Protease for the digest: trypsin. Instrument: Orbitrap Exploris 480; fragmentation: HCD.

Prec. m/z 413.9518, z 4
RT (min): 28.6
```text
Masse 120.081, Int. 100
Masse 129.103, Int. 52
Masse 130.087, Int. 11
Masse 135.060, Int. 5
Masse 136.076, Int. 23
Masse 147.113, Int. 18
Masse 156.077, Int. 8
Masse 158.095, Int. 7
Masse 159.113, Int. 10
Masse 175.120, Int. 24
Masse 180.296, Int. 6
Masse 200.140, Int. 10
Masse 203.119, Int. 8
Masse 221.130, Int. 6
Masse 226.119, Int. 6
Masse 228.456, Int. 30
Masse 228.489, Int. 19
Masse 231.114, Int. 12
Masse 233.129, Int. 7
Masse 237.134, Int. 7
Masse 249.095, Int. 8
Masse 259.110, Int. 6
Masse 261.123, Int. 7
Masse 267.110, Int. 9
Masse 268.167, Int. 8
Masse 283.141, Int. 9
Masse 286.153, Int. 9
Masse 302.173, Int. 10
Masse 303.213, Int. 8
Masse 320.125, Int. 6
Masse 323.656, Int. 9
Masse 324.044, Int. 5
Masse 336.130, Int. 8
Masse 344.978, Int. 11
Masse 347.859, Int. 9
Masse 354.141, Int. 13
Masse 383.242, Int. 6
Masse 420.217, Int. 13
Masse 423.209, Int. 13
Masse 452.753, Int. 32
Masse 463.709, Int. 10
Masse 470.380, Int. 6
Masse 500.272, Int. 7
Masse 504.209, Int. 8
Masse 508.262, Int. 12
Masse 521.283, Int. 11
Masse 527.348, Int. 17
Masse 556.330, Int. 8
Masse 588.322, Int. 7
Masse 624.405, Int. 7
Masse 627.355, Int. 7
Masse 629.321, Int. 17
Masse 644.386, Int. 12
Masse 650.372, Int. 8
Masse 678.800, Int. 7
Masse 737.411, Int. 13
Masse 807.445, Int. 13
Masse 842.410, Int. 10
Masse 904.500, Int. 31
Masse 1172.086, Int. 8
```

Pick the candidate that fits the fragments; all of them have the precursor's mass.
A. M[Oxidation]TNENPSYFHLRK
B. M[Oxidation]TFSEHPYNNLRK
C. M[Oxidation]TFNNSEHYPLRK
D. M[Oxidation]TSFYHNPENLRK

Answer: B, M[Oxidation]TFSEHPYNNLRK.

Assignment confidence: 0.99
Peaks accounted for:
120.08: imm(F)
129.10: y1-H2O
130.09: y1-NH3
136.08: imm(Y)
147.11: y1
200.14: y3-NH3^2
233.13: int PY-CO
249.10: b2
261.12: int PY
267.11: int EH
302.17: y7^3
303.21: y2
336.13: int SEH-H2O
347.86: y8^3
354.14: int SEH
452.75: y7^2
521.28: y8^2
627.36: y5-NH3
629.32: y10^2
644.39: y5
807.45: y6
904.50: y7